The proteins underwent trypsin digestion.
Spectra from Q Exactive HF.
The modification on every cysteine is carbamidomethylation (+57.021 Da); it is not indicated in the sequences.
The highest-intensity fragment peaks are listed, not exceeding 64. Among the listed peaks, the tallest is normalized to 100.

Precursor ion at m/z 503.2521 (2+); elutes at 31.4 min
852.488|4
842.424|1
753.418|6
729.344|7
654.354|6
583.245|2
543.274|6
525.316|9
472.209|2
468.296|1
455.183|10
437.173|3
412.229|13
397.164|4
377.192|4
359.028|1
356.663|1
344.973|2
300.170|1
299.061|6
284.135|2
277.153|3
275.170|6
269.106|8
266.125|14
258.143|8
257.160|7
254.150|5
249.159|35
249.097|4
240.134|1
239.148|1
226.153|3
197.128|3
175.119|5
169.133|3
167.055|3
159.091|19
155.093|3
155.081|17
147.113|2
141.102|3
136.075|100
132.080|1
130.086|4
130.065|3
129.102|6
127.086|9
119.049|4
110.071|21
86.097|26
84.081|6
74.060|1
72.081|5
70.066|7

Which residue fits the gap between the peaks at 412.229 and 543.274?
The gap is 131.045, which matches methionine (M), residue mass 131.040.

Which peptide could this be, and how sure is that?
1. YLWMHQK (prob. 0.99)

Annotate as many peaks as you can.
[(84.08, "immonium K-NH3"), (86.10, "immonium L/I"), (110.07, "immonium H"), (129.10, "y(1)-H2O"), (130.09, "y(1)-NH3"), (136.08, "immonium Y"), (147.11, "y(1)"), (159.09, "immonium W"), (249.16, "a(2)"), (257.16, "y(2)-H2O"), (258.14, "y(2)-NH3"), (266.13, "HQ internal"), (269.11, "MH internal"), (275.17, "y(2)"), (277.15, "b(2)"), (300.17, "LW internal"), (356.66, "y(5)-NH3 2+"), (397.16, "MHQ internal"), (412.23, "y(3)"), (455.18, "WMH internal"), (543.27, "y(4)"), (583.25, "WMHQ internal"), (729.34, "y(5)"), (842.42, "y(6)")]

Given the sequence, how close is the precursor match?
Theory gives m/z 503.2524; the error is then -0.6 ppm.

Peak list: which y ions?
y1, y2, y3, y4, y5 and y6.

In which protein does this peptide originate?
Crotonyl-CoA carboxylase/reductase (SAMN04488557_0099, A0A1I7MTN1, Hyphomicrobium facile), residues 351 to 357; the same sequence is also encoded elsewhere (other genes: 1).